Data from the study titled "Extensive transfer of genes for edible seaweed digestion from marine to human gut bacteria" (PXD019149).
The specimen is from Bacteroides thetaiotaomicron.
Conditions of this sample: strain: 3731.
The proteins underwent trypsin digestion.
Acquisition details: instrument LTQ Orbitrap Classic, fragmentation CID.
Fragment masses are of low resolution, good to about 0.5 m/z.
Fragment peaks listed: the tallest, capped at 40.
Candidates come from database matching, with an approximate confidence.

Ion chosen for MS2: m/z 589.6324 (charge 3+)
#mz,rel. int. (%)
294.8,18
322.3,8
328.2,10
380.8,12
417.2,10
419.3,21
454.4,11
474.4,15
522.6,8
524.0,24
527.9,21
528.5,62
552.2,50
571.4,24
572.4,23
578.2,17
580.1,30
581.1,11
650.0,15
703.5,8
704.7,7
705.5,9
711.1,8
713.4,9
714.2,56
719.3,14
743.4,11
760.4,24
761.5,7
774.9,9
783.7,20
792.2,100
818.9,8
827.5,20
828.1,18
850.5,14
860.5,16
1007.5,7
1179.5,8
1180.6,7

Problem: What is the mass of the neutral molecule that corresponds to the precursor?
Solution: (m/z − 1.00728) × 3 = 1765.875 Da.

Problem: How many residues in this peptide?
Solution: A total of 17 residues.

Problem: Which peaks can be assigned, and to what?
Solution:
- 417.2: y4
- 474.4: y5
- 294.8: y6++
- 703.5: y7
- 760.4: y8
- 380.8: y8++
- 454.4: y9++
- 527.9: y10++
- 650.0: y12++
- 714.2: y13++
- 792.2: y15++
- 827.5: y16++
- 552.2: y16+++
- 713.4: b7
- 860.5: b8
- 1007.5: b9
- 1179.5: b11
- 571.4: y6-NH3
- 743.4: y8-NH3
- 524.0: b10-H2O++
- 761.5: y8 iso1
- 1180.6: b11 iso1

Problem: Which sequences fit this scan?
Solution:
1) IAGVKEDFFGDNGGGKR (99%)

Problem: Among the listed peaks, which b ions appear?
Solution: b7, b8, b9 and b11.

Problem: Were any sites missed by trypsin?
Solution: 2 skipped, after K5 and K16.

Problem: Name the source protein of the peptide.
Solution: Porin family protein (DW011_22290, A0A173TQS5), residues 121 to 137.

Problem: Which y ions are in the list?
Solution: y4, y5, y6, y7, y8, y9, y10, y12, y13, y15 and y16.